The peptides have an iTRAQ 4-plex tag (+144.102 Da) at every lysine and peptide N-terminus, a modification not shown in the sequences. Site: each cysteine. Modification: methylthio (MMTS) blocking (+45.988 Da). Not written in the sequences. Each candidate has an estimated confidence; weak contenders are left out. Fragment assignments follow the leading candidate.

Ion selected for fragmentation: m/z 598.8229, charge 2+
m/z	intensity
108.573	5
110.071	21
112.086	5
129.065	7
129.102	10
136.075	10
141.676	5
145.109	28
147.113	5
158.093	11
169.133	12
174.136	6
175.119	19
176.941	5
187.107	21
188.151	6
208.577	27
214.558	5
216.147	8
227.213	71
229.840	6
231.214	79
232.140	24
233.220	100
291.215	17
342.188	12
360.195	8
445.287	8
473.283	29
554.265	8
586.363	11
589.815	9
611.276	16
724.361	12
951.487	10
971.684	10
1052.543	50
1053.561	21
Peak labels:
* 473.283 = b4
* 145.109 = tag ion
* 232.140 = y2
* 175.119 = y1
* 611.276 = y5
* 342.188 = b3-H2O
* 724.361 = y6
* 158.093 = y1-NH3
* 586.363 = b5
* 136.075 = imm Y
* 589.815 = parent-H2O++
* 360.195 = b3
* 445.287 = a4
* 174.136 = a1
* 112.086 = imm R-NH3
Peptide candidates:
1) GGTLISYEGR (confidence 0.99)
PTMs: only the fixed ones
Elemental formula: C49[13C]3H85N14[15N]O17
Monoisotopic mass: 1195.6319 Da

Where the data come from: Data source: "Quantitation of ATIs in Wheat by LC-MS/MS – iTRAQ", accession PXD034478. Species in the dataset: Triticum aestivum and Triticum turgidum subsp. durum. Conditions of this sample: material: wholemeal flour (grain); extract: total extractable protein (50% 1-propanol, Tris-HCl, DTT), tryptic peptides; itraq mix: control cultivar (114, 116) and ATI-silenced line (115, 117). The digesting enzyme was trypsin. Recorded on Q Exactive HF.